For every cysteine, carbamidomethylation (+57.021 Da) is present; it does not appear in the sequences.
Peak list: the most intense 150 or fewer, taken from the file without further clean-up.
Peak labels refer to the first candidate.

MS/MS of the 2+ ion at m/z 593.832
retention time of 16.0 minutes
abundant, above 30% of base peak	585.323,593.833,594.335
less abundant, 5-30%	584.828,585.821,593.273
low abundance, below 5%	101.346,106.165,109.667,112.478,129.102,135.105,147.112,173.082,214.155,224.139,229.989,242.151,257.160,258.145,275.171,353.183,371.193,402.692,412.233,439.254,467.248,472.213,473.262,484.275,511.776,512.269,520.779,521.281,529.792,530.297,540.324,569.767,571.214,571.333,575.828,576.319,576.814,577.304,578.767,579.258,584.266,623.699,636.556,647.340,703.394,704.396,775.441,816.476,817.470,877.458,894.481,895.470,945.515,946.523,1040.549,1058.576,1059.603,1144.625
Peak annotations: y1 147.112, y2 275.171, y3 412.233, y4 540.324, y5 703.394, y6 816.476, y7 945.515, y7 2+ 473.262, b2 242.151, b3 371.193, b4 484.275, b5 647.340, b6 775.441, b8 1040.549, b8 2+ 520.779, y1-H2O 129.102, y2-H2O 257.160, y2-NH3 258.145, b2-H2O 224.139, b3-H2O 353.183, b4-NH3 467.248, b7-H2O 894.481, b7-NH3 895.470, b8-H2O 2+ 511.776, b8-NH3 2+ 512.269, a2 214.155, parent-H2O 2+ 584.828, parent-NH3 2+ 585.323, parent 2+ 593.833, b8 2+ isotope 521.281, parent-NH3 2+ isotope 585.821, parent 2+ isotope 594.335, y5 isotope 704.396, y7 isotope 946.523
Likeliest peptide: QLEIYKHQK
Estimated confidence: 99%
Not ruled out: none
Bonds covered: 7 of 8
Precursor neutral mass: 1185.649 Da
Residues the ladder does not order: Q1-L2

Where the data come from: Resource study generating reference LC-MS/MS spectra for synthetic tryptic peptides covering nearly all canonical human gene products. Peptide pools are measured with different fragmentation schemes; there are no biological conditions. How were the ions fragmented? By HCD. Source: synthetic peptides.